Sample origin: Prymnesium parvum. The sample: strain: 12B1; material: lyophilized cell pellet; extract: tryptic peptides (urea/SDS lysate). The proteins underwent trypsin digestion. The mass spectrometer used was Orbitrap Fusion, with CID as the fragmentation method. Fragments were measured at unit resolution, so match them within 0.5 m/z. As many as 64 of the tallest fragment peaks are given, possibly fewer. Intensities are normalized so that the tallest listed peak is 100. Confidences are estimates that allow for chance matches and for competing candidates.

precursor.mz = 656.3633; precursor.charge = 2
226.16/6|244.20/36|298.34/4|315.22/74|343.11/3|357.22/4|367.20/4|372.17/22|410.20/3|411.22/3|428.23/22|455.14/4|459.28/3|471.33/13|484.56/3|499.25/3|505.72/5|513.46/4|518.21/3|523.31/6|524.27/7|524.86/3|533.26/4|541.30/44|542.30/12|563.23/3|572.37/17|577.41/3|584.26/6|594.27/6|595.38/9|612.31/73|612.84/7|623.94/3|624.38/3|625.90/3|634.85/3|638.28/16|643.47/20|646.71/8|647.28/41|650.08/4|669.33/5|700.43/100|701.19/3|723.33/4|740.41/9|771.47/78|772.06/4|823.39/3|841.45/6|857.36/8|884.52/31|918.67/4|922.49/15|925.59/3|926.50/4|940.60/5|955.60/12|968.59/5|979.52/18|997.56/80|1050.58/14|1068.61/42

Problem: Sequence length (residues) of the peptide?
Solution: It contains 14 residues.

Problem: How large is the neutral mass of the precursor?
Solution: 1310.712 Da. Working: subtract the proton mass 1.00728 from the m/z, then multiply by 2.

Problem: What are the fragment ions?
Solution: {"244.20": "y2", "315.22": "y3", "372.17": "y4", "471.33": "y5", "572.37": "y6", "643.47": "y7", "700.43": "y8", "771.47": "y9", "884.52": "y10", "955.60": "y11", "357.22": "b3", "428.23": "b4", "541.30": "b5", "612.31": "b6", "669.33": "b7", "740.41": "b8", "841.45": "b9", "940.60": "b10", "997.56": "b11", "1068.61": "b12", "226.16": "y2-H2O", "410.20": "b4-H2O", "411.22": "b4-NH3", "523.31": "b5-H2O", "524.27": "b5-NH3", "594.27": "b6-H2O", "595.38": "b6-NH3", "723.33": "b8-NH3", "823.39": "b9-H2O", "922.49": "b10-H2O", "979.52": "b11-H2O", "1050.58": "b12-H2O", "647.28": "p-H2O(2+)", "542.30": "b5 isotope"}

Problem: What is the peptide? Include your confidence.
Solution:
  LDQALAGATVGAPK (confidence 0.99)

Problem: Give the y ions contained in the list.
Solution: y2, y3, y4, y5, y6, y7, y8, y9, y10 and y11.